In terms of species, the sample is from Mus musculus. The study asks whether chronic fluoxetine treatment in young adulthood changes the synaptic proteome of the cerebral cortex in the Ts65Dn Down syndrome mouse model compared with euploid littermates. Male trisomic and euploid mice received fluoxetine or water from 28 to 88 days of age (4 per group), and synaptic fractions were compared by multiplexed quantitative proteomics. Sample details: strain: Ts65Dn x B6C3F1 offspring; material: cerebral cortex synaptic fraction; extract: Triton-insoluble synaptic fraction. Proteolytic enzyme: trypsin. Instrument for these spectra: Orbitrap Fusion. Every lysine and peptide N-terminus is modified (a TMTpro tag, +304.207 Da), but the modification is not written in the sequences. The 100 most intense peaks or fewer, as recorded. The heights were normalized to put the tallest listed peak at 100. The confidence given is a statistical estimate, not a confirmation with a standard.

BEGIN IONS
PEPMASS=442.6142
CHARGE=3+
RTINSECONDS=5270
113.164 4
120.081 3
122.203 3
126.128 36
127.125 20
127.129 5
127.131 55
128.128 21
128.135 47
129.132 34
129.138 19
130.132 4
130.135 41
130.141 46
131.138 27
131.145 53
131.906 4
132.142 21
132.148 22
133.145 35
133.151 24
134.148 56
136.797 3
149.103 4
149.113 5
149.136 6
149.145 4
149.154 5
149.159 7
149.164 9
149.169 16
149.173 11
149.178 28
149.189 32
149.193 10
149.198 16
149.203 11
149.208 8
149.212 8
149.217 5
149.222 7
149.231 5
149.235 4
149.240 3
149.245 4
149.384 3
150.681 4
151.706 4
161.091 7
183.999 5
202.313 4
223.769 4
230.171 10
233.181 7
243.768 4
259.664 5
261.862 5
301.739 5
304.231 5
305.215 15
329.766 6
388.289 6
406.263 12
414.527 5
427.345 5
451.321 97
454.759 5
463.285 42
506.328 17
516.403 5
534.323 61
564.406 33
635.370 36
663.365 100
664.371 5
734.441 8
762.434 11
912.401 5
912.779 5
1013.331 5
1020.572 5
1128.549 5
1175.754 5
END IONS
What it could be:
1) TGAEVLK | high, 98%
Monoisotopic mass: 1324.8211 Da; Intensity explained: 74%; Precursor neutral mass: 1324.821 Da
Fragment assignments: 126.128: reporter ion | 127.125: reporter ion | 127.129: reporter ion | 127.131: reporter ion | 128.128: reporter ion | 128.135: reporter ion | 129.132: reporter ion | 129.138: reporter ion | 130.132: reporter ion | 130.135: reporter ion | 130.141: reporter ion | 131.138: reporter ion | 131.145: reporter ion | 132.142: reporter ion | 132.148: reporter ion | 133.145: reporter ion | 133.151: reporter ion | 134.148: reporter ion | 305.215: tag ion | 406.263: b1 | 451.321: y1 | 463.285: b2 | 506.328: a3 | 534.323: b3 | 564.406: y2 | 635.370: a4 | 663.365: b4 | 664.371: b4+i | 734.441: a5 | 762.434: b5